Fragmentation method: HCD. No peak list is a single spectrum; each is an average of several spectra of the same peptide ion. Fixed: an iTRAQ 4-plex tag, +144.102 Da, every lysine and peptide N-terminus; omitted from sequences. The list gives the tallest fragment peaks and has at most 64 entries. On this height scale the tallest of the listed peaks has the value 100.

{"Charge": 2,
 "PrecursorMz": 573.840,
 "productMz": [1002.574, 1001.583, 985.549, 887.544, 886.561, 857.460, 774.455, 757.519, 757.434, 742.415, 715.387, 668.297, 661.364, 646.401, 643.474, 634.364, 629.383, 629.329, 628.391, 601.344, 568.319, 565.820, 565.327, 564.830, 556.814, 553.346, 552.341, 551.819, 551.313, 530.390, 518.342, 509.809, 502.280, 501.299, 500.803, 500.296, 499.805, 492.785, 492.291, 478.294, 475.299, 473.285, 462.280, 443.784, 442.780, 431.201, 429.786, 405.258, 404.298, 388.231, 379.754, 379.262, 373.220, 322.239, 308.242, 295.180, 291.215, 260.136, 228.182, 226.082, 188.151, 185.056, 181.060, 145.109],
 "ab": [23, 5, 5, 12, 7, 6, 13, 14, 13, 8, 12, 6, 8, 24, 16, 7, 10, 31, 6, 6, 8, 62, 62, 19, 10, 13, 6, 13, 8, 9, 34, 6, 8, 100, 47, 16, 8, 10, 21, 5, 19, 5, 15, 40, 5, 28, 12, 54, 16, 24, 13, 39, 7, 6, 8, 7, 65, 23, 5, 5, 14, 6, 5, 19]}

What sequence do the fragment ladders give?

The precursor at m/z 573.840 with charge 2+ has a neutral mass of 1145.665 Da.

y-ion ladder, read starting at the C-terminus, from H2O plus a proton (19.018):
y1 291.215: +272.197 = K(+144.10)
y2 405.258: +114.043 = N
y3 518.342: +113.084 = L/I
y4 646.401: +128.059 = Q
y5 774.455: +128.054 = Q
y6 887.544: +113.089 = L/I
From the last y ion to the whole peptide (MH+): 259.13 = D with the terminal +144.10

From the N-terminus, the b series, with one proton (1.007) as its origin:
b1 260.136: +259.129 = D with the terminal +144.10
b2 373.220: +113.084 = L/I
b ion 742.415: +369.195 = a gap, not read here
End of the b ladder to MH+ - H2O: 386.25 = possibly K(+144.10) + N (order not shown)

Matched to DIQQINK, 1145.665 Da calc. These steps cannot tell L from I.

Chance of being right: 99%
Fragment matches: 291.215 (y_1), 405.258 (y_2), 518.342 (y_3), 646.401 (y_4), 774.455 (y_5), 887.544 (y_6), 260.136 (b_1), 373.220 (b_2), 742.415 (b_5), 388.231 (y_2-NH3), 628.391 (y_4-H2O), 757.434 (y_5-NH3), 473.285 (a_3), 564.830 (precursor-H2O 2+), 565.327 (precursor-NH3 2+), 145.109 (intact tag), 565.820 (precursor-NH3 2+ isotope)